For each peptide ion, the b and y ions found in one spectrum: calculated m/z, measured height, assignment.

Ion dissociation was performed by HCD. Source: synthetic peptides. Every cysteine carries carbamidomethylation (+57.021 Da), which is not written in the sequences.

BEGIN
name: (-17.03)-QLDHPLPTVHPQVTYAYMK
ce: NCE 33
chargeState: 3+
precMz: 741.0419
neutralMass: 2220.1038
M/Z  Relative  ion
477.21  100.0  b4
147.11  83.0  y1
1100.54  59.0  y9
687.35  56.0  b6
278.15  52.0  y2
767.89  52.0  y13++
890.95  51.0  b16++
550.78  45.0  y9++
984.51  42.0  b9
1121.57  40.0  b10
723.38  27.0  b13++
875.43  24.0  y7
855.44  23.0  b15++
872.96  23.0  y15++
673.85  22.0  b12++
776.36  21.0  y6
561.29  20.0  b10++
441.22  19.0  y3
773.90  18.0  b14++
619.31  17.0  y10++
1237.60  14.0  y10
512.25  13.0  y4
885.45  12.0  b8
1003.49  12.0  y8
574.26  11.0  b5
675.32  11.0  y5
824.43  9.0  y14++
972.49  8.0  b17++
225.12  6.0  b2
941.49  6.0  y16++
1534.77  6.0  y13
END

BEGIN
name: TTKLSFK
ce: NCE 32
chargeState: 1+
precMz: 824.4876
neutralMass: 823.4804
M/Z  Relative  ion
444.28  100.0  b4
531.31  93.0  b5
494.30  90.0  y4
678.38  75.0  b6
381.21  70.0  y3
331.20  45.0  b3
622.39  35.0  y5
147.11  6.0  y1
END

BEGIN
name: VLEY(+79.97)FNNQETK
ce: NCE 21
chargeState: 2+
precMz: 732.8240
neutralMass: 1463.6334
M/Z  Relative  ion
626.75  100.0  y9++
732.30  89.0  b5
1252.49  80.0  y9
683.29  66.0  y10++
213.16  56.0  b2
1123.45  52.0  y8
880.42  41.0  y7
585.23  32.0  b4
342.20  22.0  b3
619.30  15.0  y5
248.16  14.0  y2
377.20  11.0  y3
1217.49  9.0  b9
505.26  8.0  y4
147.11  6.0  y1
846.34  6.0  b6
960.39  6.0  b7
1088.44  5.0  b8
1318.54  4.0  b10
1365.57  2.0  y10
END

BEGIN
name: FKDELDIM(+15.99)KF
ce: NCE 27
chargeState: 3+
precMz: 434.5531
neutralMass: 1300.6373
M/Z  Relative  ion
441.22  100.0  y3
669.33  78.0  y5
520.24  72.0  b4
554.30  57.0  y4
748.35  53.0  b6
294.18  35.0  y2
374.68  26.0  b6++
277.65  24.0  y4++
166.09  17.0  y1
276.17  17.0  b2
577.79  17.0  y9++
633.32  16.0  b5
391.20  13.0  b3
317.17  9.0  b5++
335.17  7.0  y5++
260.62  6.0  b4++
568.79  6.0  b9++
861.44  4.0  b7
782.41  3.0  y6
1008.47  2.0  b8
1026.48  2.0  y8
391.71  1.0  y6++
END

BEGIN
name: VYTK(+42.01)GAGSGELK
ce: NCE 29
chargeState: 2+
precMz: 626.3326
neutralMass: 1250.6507
M/Z  Relative  ion
718.37  100.0  y8
989.53  72.0  y10
495.27  46.0  y10++
263.14  39.0  b2
888.48  37.0  y9
590.31  24.0  y6
576.80  19.0  y11++
661.35  16.0  y7
260.20  14.0  y2
719.37  14.0  b7
147.11  13.0  y1
444.74  13.0  y9++
364.19  9.0  b3
533.29  8.0  y5
446.26  7.0  y4
1152.59  7.0  y11
591.31  4.0  b5
534.29  3.0  b4
662.35  3.0  b6
992.47  2.0  b10
389.24  1.0  y3
END

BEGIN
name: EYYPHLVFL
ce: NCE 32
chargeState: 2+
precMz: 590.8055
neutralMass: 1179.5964
M/Z  Relative  ion
279.17  100.0  y2
132.10  95.8  y1
803.37  33.3  b6
725.43  31.9  y6
293.11  27.8  b2
902.44  26.4  b7
888.50  20.8  y7
628.38  19.4  y5
690.29  13.9  b5
1049.51  12.5  b8
END

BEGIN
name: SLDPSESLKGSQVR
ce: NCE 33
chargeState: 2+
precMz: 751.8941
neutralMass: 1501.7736
M/Z  Relative  ion
594.32  100.0  y11++
546.30  28.0  y5
1187.64  21.0  y11
651.84  18.0  y12++
674.39  18.0  y6
874.51  18.0  y8
201.12  10.0  b2
545.80  9.0  y10++
1090.59  9.0  y10
316.15  8.0  b3
787.48  8.0  y7
1003.55  8.0  y9
175.12  5.0  y1
1302.66  5.0  y12
489.28  3.0  y4
502.28  3.0  y9++
437.76  2.0  y8++
629.28  2.0  b6
716.31  2.0  b7
402.25  1.0  y3
413.20  1.0  b4
END

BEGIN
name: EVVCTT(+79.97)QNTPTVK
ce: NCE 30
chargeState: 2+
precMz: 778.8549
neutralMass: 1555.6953
M/Z  Relative  ion
444.28  100.0  y4
229.12  82.0  b2
659.37  41.0  y6
615.27  34.0  y10++
147.11  31.0  y1
1069.49  30.0  y9
1229.52  28.0  y10
664.80  26.0  y11++
545.33  25.0  y5
787.43  21.0  y7
328.19  20.0  b3
968.44  17.0  y8
1328.59  16.0  y11
246.18  8.0  y2
END

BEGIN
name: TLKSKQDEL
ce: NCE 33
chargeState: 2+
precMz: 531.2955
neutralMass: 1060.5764
M/Z  Relative  ion
847.45  100.0  y7
719.36  57.0  y6
424.23  41.0  y7++
215.14  24.0  b2
465.75  14.0  b8++
801.45  13.0  b7
632.33  12.0  y5
401.23  8.0  b7++
480.77  8.0  y8++
930.49  7.0  b8
132.10  5.0  y1
430.27  5.0  b4
686.42  5.0  b6
END